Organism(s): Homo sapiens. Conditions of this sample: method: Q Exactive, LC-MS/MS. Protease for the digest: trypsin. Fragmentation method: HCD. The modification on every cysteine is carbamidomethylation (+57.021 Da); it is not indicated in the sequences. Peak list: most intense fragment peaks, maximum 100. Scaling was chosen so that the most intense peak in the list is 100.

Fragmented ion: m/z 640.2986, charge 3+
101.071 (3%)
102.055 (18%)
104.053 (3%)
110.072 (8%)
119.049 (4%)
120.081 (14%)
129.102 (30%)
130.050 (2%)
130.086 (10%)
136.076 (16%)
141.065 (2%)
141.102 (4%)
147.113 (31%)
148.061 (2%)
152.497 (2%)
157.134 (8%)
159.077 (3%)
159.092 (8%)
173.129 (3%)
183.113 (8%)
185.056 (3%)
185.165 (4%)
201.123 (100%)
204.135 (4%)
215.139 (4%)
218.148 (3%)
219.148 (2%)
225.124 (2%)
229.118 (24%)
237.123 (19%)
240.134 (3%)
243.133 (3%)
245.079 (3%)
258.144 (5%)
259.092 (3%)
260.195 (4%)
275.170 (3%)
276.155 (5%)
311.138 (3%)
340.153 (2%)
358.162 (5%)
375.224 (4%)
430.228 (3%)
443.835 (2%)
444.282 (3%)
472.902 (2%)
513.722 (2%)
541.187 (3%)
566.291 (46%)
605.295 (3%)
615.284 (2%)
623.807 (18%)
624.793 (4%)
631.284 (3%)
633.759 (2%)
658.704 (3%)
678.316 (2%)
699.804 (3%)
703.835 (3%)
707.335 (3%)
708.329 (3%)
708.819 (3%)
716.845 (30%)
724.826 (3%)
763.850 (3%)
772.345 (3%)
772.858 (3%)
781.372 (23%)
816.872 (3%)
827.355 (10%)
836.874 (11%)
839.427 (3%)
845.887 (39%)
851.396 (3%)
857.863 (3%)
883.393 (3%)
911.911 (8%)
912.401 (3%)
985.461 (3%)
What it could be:
* DLEEWN[Deamidated]QRQSEQVEK | 0.80
* DLEEWNQRQSEQ[Deamidated]VEK | 0.05
* DLEEWNQRQ[Deamidated]SEQVEK | 0.05
Localization is not certain.
Source protein: Clathrin light chain B (CLTB, P09497) | Species: Homo sapiens
Peaks accounted for (top candidate): Imm-Q at 101.071; Imm-E at 102.055; y(1)-H2O at 129.102; y(1)-NH3 at 130.086; y(1) at 147.113; Imm-W at 159.092; a(2) at 201.123; internal-LE-CO at 215.139; internal-LE-H2O at 225.124; b(2) at 229.118; internal-LE at 243.133; y(2)-H2O at 258.144; internal-EE at 259.092; y(2) at 276.155; b(3)-H2O at 340.153; b(3) at 358.162; y(3) at 375.224; y(9) 2+ at 566.291; y(10) 2+ at 623.807; b(11)-H2O 2+ at 699.804; y(11)-NH3 2+ at 708.329; y(11) 2+ at 716.845; y(12)-NH3 2+ at 772.858; y(12) 2+ at 781.372; y(13) 2+ at 845.887